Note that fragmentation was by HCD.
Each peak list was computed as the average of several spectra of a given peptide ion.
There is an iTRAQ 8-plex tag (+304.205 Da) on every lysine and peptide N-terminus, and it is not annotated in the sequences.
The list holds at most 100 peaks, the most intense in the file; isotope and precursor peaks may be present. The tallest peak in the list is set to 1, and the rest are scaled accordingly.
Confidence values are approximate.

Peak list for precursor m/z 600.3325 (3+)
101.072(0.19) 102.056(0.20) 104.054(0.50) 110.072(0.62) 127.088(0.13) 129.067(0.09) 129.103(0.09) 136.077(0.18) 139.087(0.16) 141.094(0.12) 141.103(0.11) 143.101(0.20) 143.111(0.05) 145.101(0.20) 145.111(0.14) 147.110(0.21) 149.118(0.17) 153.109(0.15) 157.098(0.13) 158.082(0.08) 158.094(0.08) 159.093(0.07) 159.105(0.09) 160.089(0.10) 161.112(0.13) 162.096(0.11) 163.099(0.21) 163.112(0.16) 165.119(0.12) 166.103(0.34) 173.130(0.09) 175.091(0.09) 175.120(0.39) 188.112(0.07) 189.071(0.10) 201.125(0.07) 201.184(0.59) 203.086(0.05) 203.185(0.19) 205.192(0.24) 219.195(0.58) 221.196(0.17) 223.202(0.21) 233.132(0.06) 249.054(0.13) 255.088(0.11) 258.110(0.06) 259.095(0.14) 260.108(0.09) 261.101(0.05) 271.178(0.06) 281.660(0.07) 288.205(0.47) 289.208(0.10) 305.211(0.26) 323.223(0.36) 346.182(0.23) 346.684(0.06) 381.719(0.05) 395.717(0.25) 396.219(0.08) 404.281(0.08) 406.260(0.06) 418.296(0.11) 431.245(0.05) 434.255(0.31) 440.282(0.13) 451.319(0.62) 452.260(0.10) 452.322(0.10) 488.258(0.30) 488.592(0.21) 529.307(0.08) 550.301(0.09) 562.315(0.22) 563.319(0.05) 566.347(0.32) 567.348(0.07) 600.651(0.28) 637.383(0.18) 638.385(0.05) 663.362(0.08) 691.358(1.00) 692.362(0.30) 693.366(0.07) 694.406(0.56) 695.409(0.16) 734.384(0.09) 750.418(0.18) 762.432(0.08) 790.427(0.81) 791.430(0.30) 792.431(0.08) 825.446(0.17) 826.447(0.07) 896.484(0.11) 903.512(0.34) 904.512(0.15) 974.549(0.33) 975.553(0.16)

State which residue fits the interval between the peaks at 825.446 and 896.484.
Subtraction gives 71.038, which matches the residue mass of alanine (A) (71.037).

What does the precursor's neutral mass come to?
1797.976 Da. Working: subtract the proton mass 1.00728 from the m/z, then multiply by 3.

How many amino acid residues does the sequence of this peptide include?
It has 11 residues.

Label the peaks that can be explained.
451.319  y1 +K
566.347  y2 +D
637.383  y3 +A
694.406  y4 +G
825.446  y5 +M
896.484  y6 +A
434.255  b1 +E
562.315  b2 +Q
691.358  b3 +E
790.427  b4 +V
903.512  b5 +L
974.549  b6 +A
406.260  a1
663.362  a3
762.432  a4
260.108  int(AMG)
101.072  Q immonium
102.056  E immonium
104.054  M immonium
305.211  intact tag
452.322  y1 13C
563.319  b2 13C
567.348  y2 13C
638.385  y3 13C
692.362  b3 13C
693.366  b3 13C2
695.409  y4 13C
791.430  b4 13C
792.431  b4 13C2
826.447  y5 13C
904.512  b5 13C
975.553  b6 13C

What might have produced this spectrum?
EQEVLAMGADK
Probability correct: 99%
Other contenders: none